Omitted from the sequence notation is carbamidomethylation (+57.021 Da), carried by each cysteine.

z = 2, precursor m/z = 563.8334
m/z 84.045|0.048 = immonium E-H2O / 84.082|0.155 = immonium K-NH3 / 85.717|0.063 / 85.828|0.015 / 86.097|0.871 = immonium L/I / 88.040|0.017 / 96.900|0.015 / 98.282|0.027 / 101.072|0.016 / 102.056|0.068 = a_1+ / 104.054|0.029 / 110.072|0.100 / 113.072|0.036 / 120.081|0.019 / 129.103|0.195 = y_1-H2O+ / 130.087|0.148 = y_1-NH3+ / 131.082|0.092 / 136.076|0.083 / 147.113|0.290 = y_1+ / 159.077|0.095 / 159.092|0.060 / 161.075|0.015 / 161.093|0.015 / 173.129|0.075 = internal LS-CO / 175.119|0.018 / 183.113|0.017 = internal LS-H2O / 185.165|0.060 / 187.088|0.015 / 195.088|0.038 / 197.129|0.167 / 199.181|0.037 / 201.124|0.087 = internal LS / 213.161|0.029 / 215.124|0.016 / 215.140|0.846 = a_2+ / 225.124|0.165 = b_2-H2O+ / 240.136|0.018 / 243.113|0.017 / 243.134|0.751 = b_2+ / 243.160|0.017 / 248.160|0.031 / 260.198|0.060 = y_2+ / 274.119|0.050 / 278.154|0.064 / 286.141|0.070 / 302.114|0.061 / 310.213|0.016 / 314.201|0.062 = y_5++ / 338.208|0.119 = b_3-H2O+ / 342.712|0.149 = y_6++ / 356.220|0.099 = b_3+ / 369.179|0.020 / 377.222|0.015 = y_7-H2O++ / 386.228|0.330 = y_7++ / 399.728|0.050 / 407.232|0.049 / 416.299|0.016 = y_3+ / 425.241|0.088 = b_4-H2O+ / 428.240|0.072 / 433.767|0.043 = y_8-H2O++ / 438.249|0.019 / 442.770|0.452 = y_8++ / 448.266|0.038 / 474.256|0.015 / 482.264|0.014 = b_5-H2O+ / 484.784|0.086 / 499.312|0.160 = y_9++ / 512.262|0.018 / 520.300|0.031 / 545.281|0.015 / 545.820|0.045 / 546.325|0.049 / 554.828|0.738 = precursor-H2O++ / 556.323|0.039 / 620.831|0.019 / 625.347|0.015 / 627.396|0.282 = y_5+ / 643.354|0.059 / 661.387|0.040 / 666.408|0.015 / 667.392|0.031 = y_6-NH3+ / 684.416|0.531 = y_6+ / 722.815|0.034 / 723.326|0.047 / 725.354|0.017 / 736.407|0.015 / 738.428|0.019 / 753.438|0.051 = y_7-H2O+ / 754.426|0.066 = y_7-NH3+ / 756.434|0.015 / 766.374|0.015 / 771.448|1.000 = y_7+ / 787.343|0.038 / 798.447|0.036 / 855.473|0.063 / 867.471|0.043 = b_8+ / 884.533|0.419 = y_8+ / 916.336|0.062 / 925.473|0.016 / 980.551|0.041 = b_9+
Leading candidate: ELLSGPNRLK, confident
Calculated monoisotopic mass: 1125.6506 Da; Share of listed intensity explained: 77%; Backbone bonds with an ion: 8 of 9; Protein: Phosphoglucomutase-1 (Pgm1, Q9D0F9); Location: 210-219; Measured neutral mass: 1125.652 Da; Order not shown by the fragments: P6-N7

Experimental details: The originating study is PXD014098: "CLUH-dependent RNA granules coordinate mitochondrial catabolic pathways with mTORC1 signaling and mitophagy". Sample species: Mus musculus. The proteins underwent trypsin digestion. Instrument: Q Exactive, HCD.